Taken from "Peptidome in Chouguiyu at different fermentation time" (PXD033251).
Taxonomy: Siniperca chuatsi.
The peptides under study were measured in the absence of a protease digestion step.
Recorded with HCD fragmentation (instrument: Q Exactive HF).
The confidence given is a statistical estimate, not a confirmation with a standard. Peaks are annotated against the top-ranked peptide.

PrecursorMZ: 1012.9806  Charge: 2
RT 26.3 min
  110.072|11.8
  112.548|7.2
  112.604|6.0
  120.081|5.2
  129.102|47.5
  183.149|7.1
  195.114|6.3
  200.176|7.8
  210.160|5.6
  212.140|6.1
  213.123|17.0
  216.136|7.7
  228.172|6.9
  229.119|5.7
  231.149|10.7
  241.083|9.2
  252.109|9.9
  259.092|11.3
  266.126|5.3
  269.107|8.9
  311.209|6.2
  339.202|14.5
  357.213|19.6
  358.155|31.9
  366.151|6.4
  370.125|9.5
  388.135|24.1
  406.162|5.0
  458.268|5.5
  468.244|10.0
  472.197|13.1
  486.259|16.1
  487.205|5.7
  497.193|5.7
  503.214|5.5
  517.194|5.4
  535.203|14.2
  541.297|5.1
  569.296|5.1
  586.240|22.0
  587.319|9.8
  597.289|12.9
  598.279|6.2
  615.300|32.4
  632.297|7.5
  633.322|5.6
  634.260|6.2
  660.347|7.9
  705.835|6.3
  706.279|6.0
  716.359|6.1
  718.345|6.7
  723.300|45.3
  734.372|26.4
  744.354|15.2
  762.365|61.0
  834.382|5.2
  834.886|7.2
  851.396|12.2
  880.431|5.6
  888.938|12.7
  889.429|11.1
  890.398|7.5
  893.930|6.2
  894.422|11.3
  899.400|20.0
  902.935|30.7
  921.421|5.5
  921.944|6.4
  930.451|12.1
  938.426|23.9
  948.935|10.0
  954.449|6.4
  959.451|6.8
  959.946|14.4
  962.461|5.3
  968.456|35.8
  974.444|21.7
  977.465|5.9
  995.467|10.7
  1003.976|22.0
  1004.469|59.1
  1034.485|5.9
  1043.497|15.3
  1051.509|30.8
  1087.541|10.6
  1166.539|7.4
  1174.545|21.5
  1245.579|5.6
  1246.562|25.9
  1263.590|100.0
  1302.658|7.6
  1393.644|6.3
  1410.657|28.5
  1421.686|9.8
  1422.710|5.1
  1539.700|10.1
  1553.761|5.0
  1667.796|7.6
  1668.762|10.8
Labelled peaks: y(3) +HMA at 358.155, y(4) +N at 472.197, y(5) +N at 586.240, y(6) +H at 723.300, y(7) +K at 851.396, y(8) +S at 938.426, y(9) +L at 1051.509, y(10) +D at 1166.539, y(11) +P at 1263.590, y(11)^2+ at 632.297, y(12) +F at 1410.657, y(12)^2+ at 705.835, y(13) +E at 1539.700, y(14) +E at 1668.762, y(14)^2+ at 834.886, y(15)^2+ +E at 899.400, y(16)^2+ +V at 948.935, b(2) +KV at 228.172, b(3) +E at 357.213, b(4) +E at 486.259, b(5) +E at 615.300, b(6) +F at 762.365, b(8) +PD at 974.444, b(9) +L at 1087.541, b(11) +SK at 1302.658, b(13) +HN at 1553.761, b(14) +N at 1667.796, b(15)^2+ +H at 902.935, b(16)^2+ +M at 968.456, y(6)-17 at 706.279, y(9)-17 at 1034.485, y(11)-18 at 1245.579, y(11)-17 at 1246.562, y(12)-17 at 1393.644, y(15)-18^2+ at 890.398, b(2)-18 at 210.160, b(3)-18 at 339.202, b(4)-18 at 468.244, b(5)-18 at 597.289, b(5)-17 at 598.279, b(6)-18 at 744.354, b(12)-17 at 1422.710, b(15)-18^2+ at 893.930, b(15)-17^2+ at 894.422, b(16)-18^2+ at 959.451, b(16)-17^2+ at 959.946, a(2) at 200.176, a(6) at 734.372, prec-18^2+ at 1003.976, prec-17^2+ at 1004.469, int SK at 216.136, int VE at 229.119, int EE-18 at 241.083, int HN at 252.109, int EE at 259.092, int HM at 269.107, int HNN at 366.151, int EEE-18 at 370.125, int EEE at 388.135, int EEF at 406.162, int VEEE at 487.205, int NNHM at 497.193, int EEFP at 503.214, int EEEF at 535.203, int PDLSK at 541.297, imm(H) at 110.072, imm(F) at 120.081
Assignment: KVEEEFPDLSKHNNHMA
Reliability: 99%
Mods: none | Chemical formula: C87H133N25O29S | Monoisotopic mass: 2023.9422 Da | Error: +2.2 ppm | Matched intensity: 78% | Measured neutral mass: 2023.947 Da | Order taken from the database: none